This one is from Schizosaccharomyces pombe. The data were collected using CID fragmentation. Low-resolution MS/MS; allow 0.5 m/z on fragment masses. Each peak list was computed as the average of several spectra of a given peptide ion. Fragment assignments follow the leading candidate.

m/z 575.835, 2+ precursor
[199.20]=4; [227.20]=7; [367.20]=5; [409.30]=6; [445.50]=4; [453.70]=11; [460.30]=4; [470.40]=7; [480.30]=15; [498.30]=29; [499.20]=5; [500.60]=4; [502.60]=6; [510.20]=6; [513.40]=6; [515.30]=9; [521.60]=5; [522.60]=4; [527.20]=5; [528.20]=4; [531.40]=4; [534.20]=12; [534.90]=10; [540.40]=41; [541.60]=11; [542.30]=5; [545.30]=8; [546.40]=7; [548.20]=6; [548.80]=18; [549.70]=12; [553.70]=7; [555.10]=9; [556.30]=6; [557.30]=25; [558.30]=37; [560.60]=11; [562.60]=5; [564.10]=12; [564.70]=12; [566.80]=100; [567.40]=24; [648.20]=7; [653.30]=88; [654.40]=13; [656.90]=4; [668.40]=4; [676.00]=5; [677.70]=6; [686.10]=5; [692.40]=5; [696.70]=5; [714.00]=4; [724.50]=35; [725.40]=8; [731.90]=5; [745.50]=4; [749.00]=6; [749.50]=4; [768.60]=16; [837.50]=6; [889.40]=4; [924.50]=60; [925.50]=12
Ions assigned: a2 = 199.20; b2 = 227.20; b4-H2O = 409.30; b5-H2O = 480.30; b5 = 498.30; b5 isotope = 499.20; prec-H2O^2+ = 566.80; y5 = 653.30; y5 isotope = 654.40; y6 = 724.50; y6 isotope = 725.40; y7 = 837.50; y8 = 924.50; y8 isotope = 925.50
Likeliest peptide: ILSLAPAYFR, probability 99%
Elemental formula: C56H87N13O13 | Calculated mass: 1149.6546 Da | Source protein: Pre-mRNA-splicing factor cwf19 (cwf19, Q09909) | Residues: 514-523 | Residues whose order the peaks leave open: P6-R10